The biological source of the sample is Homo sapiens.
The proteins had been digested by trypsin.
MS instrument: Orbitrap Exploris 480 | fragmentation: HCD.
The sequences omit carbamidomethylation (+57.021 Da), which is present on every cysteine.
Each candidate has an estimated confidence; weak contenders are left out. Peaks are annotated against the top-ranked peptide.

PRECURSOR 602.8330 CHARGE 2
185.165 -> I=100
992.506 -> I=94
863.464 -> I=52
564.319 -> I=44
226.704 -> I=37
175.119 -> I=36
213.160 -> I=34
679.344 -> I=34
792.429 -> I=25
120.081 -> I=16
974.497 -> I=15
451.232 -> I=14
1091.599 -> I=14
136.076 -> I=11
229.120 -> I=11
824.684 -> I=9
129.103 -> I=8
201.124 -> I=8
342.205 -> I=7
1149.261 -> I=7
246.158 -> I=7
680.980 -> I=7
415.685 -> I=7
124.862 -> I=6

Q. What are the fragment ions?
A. 120.081 Imm-F | 175.119 y1 | 185.165 a2 | 201.124 internal-VE-28 | 213.160 b2 | 229.120 internal-VE | 342.205 b3 | 451.232 y3 | 564.319 y4 | 679.344 y5 | 792.429 y6 | 863.464 y7 | 974.497 y8-18 | 992.506 y8

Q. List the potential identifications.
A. LVEALDLFER
Match confidence: 99%

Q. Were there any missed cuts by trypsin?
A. It has none.

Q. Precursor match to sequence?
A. Using the theoretical m/z of 602.8322, one obtains an error of +1.3 ppm.

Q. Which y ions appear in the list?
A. y1, y3, y4, y5, y6, y7 and y8.

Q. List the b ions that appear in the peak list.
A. b2 and b3.